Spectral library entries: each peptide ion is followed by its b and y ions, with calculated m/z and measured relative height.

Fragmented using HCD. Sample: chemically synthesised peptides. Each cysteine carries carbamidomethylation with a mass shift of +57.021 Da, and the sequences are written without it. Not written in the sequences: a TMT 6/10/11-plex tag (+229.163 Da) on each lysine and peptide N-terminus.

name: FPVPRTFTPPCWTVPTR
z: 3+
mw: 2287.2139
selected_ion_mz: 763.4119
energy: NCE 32
mz: [175.119,373.219,377.239,413.760,464.284,472.288,474.291,508.753,537.819,557.279,573.360,588.342,685.395,759.415,765.410,858.438,907.972,908.974,919.445,956.499,958.508,1016.498,1113.551,1175.677,1214.599,1361.667,1462.715,1529.814]
i: [0.46,0.33,0.72,0.13,0.04,0.12,0.09,0.12,0.05,0.44,0.67,0.25,0.02,0.17,0.24,0.31,0.03,0.23,0.11,1.00,0.09,0.41,0.84,0.08,0.12,0.10,0.16,0.04]
assignment: ["y1","y3","b1","b5++","b6++","y4","b2","y8++","b7++","y9++","b3","b8++","b10++","y6","b11++","y14++","y15++","b13++","y7","y16++","b14++","y8","y9","b8","y10","y11","y12","b11"]

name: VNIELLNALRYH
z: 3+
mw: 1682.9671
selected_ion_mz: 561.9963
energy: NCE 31
mz: [156.077,319.140,329.239,330.185,387.206,443.282,443.748,475.241,500.290,556.366,588.325,659.362,683.424,685.408,764.956,773.405,798.492,886.489,911.576,999.573,1128.616]
i: [0.26,0.07,0.01,0.04,0.15,0.36,0.09,0.10,0.03,0.22,0.25,0.25,0.11,1.00,0.11,0.78,0.63,0.19,0.07,0.04,0.03]
assignment: ["y1","y2","b1","y5++","y6++","b2","y7++","y3","y8++","b3","y4","y5","b10++","b4","b11++","y6","b5","y7","b6","y8","y9"]

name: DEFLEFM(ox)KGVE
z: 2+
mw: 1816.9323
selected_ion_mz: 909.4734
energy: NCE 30
mz: [345.197,474.240,621.308,661.408,734.392,757.902,786.413,808.444,835.947,863.435,955.512,1010.503,1084.555,1157.539,1197.639,1344.707,1473.750]
i: [0.62,0.64,0.48,0.34,0.48,0.42,0.38,0.12,1.00,0.76,0.24,0.26,0.13,0.08,0.09,0.09,0.07]
assignment: ["b1","b2","b3","y4","b4","b8++","b9++","y5","b10++","b5","y6","b6","y7","b7","y8","y9","y10"]

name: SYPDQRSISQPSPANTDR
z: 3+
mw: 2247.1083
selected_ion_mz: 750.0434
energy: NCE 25
mz: [175.119,692.345,778.892,1037.506]
i: [0.14,0.57,1.00,0.14]
assignment: ["y1","b4","y14++","b17++"]

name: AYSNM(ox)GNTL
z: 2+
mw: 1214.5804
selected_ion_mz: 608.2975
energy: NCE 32
mz: [132.102,233.150,301.207,464.271,551.303,665.346,812.381,869.402,983.445,1084.493]
i: [0.06,0.39,0.12,0.23,0.22,1.00,0.54,0.51,0.38,0.03]
assignment: ["y1","y2","b1","b2","b3","b4","b5","b6","b7","b8"]

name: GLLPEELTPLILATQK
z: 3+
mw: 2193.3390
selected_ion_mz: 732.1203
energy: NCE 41
mz: [287.192,303.195,376.276,400.276,504.334,513.360,605.382,610.413,676.419,739.455,789.503,841.500,868.498,902.587,954.585,981.582,1015.671,1082.630,1112.724,1292.766]
i: [0.05,0.01,0.40,0.34,0.25,1.00,0.45,0.01,0.43,0.36,0.30,0.03,0.73,0.10,0.01,0.22,0.03,0.24,0.10,0.04]
assignment: ["b1","y3++","y1","b2","y2","b3","y3","b4","y4","b5","y5","y13++","b6","y6","y15++","b7","y7","b8","y8","b10"]

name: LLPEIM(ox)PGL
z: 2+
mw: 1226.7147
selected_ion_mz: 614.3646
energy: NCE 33
mz: [189.123,286.176,343.254,433.212,456.338,682.434,795.518,942.553]
i: [0.03,1.00,0.07,0.04,0.30,0.30,0.33,0.33]
assignment: ["y2","y3","b1","y4","b2","b4","b5","b6"]

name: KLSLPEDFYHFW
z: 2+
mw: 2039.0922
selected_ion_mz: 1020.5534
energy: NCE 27
mz: [352.166,489.224,587.428,621.379,652.288,694.913,700.512,776.445,787.544,799.356,844.974,900.628,914.383,918.508,1126.724,1140.479,1241.751,1340.595,1388.819,1551.882]
i: [0.03,0.21,0.05,0.09,0.04,0.12,0.03,0.42,0.04,0.08,1.00,0.14,0.02,0.61,0.04,0.08,0.13,0.02,0.06,0.13]
assignment: ["y2","y3","b1","b7++","y4","b8++","b2","b9++","b3","y5","b10++","b4","y6","b11++","b6","y8","b7","y10","b8","b9"]

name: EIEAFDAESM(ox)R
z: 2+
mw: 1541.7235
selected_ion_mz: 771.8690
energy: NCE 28
mz: [175.119,359.213,409.186,472.297,601.339,609.266,672.377,819.445,871.361,934.472,942.399,1005.509,1071.441,1134.552,1184.525,1221.584]
i: [0.22,0.52,0.30,0.26,0.37,0.87,0.27,0.14,0.06,1.00,0.15,0.12,0.06,0.28,0.08,0.05]
assignment: ["y1","b1","y3","b2","b3","y5","b4","b5","y7","b6","y8","b7","y9","b8","y10","b9"]

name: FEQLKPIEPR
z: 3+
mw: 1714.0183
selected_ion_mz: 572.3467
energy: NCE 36
mz: [175.119,272.172,377.239,484.808,506.281,541.350,552.845,601.371,605.379,611.351,634.340,657.913,669.901,722.434,747.424,770.961,968.609,1104.682]
i: [0.17,1.00,0.05,0.02,0.09,0.01,0.38,0.04,0.05,0.12,0.10,0.16,0.04,0.53,0.06,0.05,0.01,0.01]
assignment: ["y1","y2","b1","y6++","b2","y7++","b5++","b6++","y8++","y5","b3","b7++","y9++","b8++","b4","b9++","y6","b5"]

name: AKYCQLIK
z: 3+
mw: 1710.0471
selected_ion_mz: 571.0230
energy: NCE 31
mz: [301.207,329.736,376.276,411.268,489.360,491.283,555.312,602.444,611.855,668.397,705.931,730.502,890.533,1053.596]
i: [0.07,0.10,1.00,0.12,0.47,0.27,0.55,0.20,0.53,0.32,0.22,0.13,0.12,0.06]
assignment: ["b1","b2++","y1","b3++","y2","b4++","b5++","y3","b6++","b7++","y7++","y4","y5","y6"]

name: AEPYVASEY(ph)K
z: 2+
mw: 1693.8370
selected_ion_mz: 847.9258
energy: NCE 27
mz: [301.207,376.276,430.250,527.303,619.305,633.304,690.366,697.826,748.348,789.434,835.380,860.472,906.417,947.504,1005.486,1076.546,1168.549,1265.602,1319.576,1394.644]
i: [0.19,0.08,1.00,0.02,0.11,0.06,0.09,0.03,0.02,0.20,0.18,0.14,0.23,0.03,0.06,0.05,0.02,0.38,0.02,0.04]
assignment: ["b1","y1","b2","b3","y2","y8++","b4","y9++","y3","b5","y4","b6","y5","b7","y6","b8","y7","y8","b9","y9"]

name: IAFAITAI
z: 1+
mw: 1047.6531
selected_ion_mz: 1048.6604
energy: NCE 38
mz: [203.139,343.254,414.291,561.360,632.397,745.481,846.529,917.566]
i: [0.02,1.00,0.83,0.94,0.97,0.22,0.10,0.02]
assignment: ["y2","b1","b2","b3","b4","b5","b6","b7"]

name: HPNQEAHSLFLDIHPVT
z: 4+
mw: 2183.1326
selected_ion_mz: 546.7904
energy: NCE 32
mz: [110.071,120.066,184.118,219.134,289.666,316.187,348.512,353.695,367.229,377.523,415.218,418.217,453.246,453.735,522.265,540.277,565.781,606.644,622.323,623.658,681.357,695.857,794.441,809.912,866.454,906.463,941.509]
i: [1.00,0.16,0.05,0.10,0.13,0.47,0.35,0.06,0.84,0.40,0.15,0.12,0.10,0.17,0.26,0.21,0.38,0.15,0.19,0.07,0.16,0.15,0.18,0.67,0.13,0.11,0.14]
assignment: ["Imm-H","y1","b1++","y2","b3++","y3","b7+++","b4++","b1","b8+++","b9+++","b5++","y4","b6++","b7++","b12+++","b8++","y16+++","b9++","b14+++","y6","b10++","y7","b12++","b13++","b6","y8"]